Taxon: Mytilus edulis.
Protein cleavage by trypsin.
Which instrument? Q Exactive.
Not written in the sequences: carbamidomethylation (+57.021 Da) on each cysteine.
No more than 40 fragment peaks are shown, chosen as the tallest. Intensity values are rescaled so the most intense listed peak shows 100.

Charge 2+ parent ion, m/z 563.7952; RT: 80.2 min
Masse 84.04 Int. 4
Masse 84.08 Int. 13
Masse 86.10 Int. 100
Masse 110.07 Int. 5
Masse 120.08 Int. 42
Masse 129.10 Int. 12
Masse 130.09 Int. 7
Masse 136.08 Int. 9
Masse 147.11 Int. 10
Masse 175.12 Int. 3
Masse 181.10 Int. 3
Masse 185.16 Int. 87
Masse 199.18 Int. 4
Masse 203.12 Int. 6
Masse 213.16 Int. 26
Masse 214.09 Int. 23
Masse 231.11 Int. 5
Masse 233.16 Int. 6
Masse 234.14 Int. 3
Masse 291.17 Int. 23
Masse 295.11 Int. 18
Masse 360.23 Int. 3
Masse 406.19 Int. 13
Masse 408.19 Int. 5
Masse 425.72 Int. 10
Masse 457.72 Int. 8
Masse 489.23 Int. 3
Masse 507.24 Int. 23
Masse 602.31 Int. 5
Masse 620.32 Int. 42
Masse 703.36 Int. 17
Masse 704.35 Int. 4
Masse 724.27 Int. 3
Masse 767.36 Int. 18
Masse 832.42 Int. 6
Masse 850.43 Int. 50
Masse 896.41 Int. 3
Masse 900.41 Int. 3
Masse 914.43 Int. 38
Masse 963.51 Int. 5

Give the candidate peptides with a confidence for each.
VIFM(+15.99)LTDGSK
Confidence: high, 99%

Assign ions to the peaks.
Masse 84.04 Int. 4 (none)
Masse 84.08 Int. 13 (Imm-K-NH3)
Masse 86.10 Int. 100 (Imm-L/I)
Masse 110.07 Int. 5 (none)
Masse 120.08 Int. 42 (Imm-F)
Masse 129.10 Int. 12 (y1-H2O)
Masse 130.09 Int. 7 (y1-NH3)
Masse 136.08 Int. 9 (none)
Masse 147.11 Int. 10 (y1)
Masse 175.12 Int. 3 (none)
Masse 181.10 Int. 3 (none)
Masse 185.16 Int. 87 (a2)
Masse 199.18 Int. 4 (none)
Masse 203.12 Int. 6 (none)
Masse 213.16 Int. 26 (b2)
Masse 214.09 Int. 23 (none)
Masse 231.11 Int. 5 (none)
Masse 233.16 Int. 6 (none)
Masse 234.14 Int. 3 (y2)
Masse 291.17 Int. 23 (y3)
Masse 295.11 Int. 18 (FM(+15.99) internal)
Masse 360.23 Int. 3 (b3)
Masse 406.19 Int. 13 (y4)
Masse 408.19 Int. 5 (IFM(+15.99) internal)
Masse 425.72 Int. 10 (y8-CH4SO²⁺)
Masse 457.72 Int. 8 (y8²⁺)
Masse 489.23 Int. 3 (y5-H2O)
Masse 507.24 Int. 23 (y5)
Masse 602.31 Int. 5 (y6-H2O)
Masse 620.32 Int. 42 (y6)
Masse 703.36 Int. 17 (y7-CH4SO)
Masse 704.35 Int. 4 (none)
Masse 724.27 Int. 3 (none)
Masse 767.36 Int. 18 (y7)
Masse 832.42 Int. 6 (none)
Masse 850.43 Int. 50 (y8-CH4SO)
Masse 896.41 Int. 3 (y8-H2O)
Masse 900.41 Int. 3 (none)
Masse 914.43 Int. 38 (y8)
Masse 963.51 Int. 5 (y9-CH4SO)

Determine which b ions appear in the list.
b2 and b3.

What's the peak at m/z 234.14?
The annotation at m/z 234.14 is y2, which stands for the last 2 residues (SK), charge 1+.

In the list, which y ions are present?
y1, y2, y3, y4, y5, y6, y7 and y8.

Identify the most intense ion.
m/z 86.10 corresponds to Imm-L/I, i.e. the immonium ion of leucine or isoleucine.